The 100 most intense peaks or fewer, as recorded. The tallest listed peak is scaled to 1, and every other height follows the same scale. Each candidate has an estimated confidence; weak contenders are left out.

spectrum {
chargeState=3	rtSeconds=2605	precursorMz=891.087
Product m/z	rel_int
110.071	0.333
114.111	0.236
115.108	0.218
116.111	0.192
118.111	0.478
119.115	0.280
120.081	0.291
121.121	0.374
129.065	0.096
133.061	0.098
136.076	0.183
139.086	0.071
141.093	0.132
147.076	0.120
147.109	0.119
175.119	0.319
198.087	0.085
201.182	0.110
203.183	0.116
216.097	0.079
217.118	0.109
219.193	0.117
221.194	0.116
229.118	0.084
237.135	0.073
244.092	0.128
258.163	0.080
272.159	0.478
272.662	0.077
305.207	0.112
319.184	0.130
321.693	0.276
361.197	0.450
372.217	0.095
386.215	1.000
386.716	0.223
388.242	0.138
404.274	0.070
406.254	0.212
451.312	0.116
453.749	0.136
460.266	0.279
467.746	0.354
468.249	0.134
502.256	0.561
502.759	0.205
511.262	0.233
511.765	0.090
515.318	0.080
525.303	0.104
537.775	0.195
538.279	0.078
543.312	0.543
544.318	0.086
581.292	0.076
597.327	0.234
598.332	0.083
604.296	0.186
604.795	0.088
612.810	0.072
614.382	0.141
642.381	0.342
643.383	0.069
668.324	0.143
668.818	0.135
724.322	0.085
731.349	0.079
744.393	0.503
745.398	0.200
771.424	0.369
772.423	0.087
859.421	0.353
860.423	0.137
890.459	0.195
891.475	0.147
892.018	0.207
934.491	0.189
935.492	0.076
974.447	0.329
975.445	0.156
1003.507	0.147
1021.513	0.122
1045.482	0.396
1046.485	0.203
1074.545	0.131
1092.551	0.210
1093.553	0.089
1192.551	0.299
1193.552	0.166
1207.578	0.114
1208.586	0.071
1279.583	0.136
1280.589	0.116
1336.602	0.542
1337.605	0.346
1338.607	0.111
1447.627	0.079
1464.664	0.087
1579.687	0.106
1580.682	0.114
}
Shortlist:
#1 [iTRAQ8plex]-THVEYSAN[Deamidated]QGSFADDFHVWR (99%)
Formula: C113[13C]7H167N32[15N]O37; Monoisotopic mass: 2670.2406 Da; Bond coverage: 19 of 19; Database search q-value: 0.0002; Observed mass: 2670.239 Da
Assigned peaks: 386.22: b4 2+ | 502.26: b6-H2O 2+ | 543.31: b2 | 1336.60: y11 | 744.39: y5 | 118.11: reporter ion | 272.16: b2 2+ | 361.20: y2 | 1045.48: y8 | 121.12: reporter ion | 771.42: b4 | 467.75: b5 2+ | 859.42: y6 | 1337.61: y11 isotope | 642.38: b3 | 110.07: imm(H) | 974.45: y7 | 175.12: y1 | 1192.55: y9 | 119.12: reporter ion | 460.27: y3 | 321.69: b3 2+ | 114.11: reporter ion | 597.33: y4 | 511.26: b6 2+ | 386.72: b4 2+ isotope | 115.11: reporter ion | 406.25: b1 | 1092.55: b7 | 502.76: b6-H2O 2+ isotope | 1046.49: y8 isotope | 745.40: y5 isotope | 537.78: b7-H2O 2+ | 116.11: reporter ion | 934.49: b5 | 604.30: b8 2+ | 136.08: imm(Y) | 1193.55: y9 isotope | 975.45: y7 isotope | 1003.51: b6-H2O | 668.32: b9 2+ | 614.38: a3 | 860.42: y6 isotope | 1279.58: y10 | 468.25: b5 2+ isotope | 1074.55: b7-H2O | 244.09: internal N[Deamidated]Q | 1021.51: b6 | 1280.59: y10 isotope | 1580.68: y13 isotope | 1207.58: b8 | 1338.61: y11 2nd isotope | 1579.69: y13 | 525.30: b2-H2O | 511.77: b6 2+ isotope | 1093.55: b7 isotope | 604.80: b8 2+ isotope | 1464.66: y12 | 772.42: b4 isotope | 544.32: b2 isotope | 724.32: y12-NH3 2+ | 229.12: internal VE | 598.33: y4 isotope | 515.32: a2 | 216.10: internal N[Deamidated]Q-CO | 731.35: b11-H2O 2+ | 1447.63: y12-NH3 | 538.28: b7-H2O 2+ isotope | 272.66: b2 2+ isotope | 935.49: b5 isotope | 237.14: internal HV | 1208.59: b8 isotope | 643.38: b3 isotope

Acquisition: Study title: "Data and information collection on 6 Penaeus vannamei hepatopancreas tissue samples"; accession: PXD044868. Species of origin: Penaeus vannamei. Recorded for this sample: material: hepatopancreas; treatment: white spot syndrome virus infection; time: 12 h post infection. The protease here was trypsin. The mass spectrometer used for acquisition was Q Exactive HF.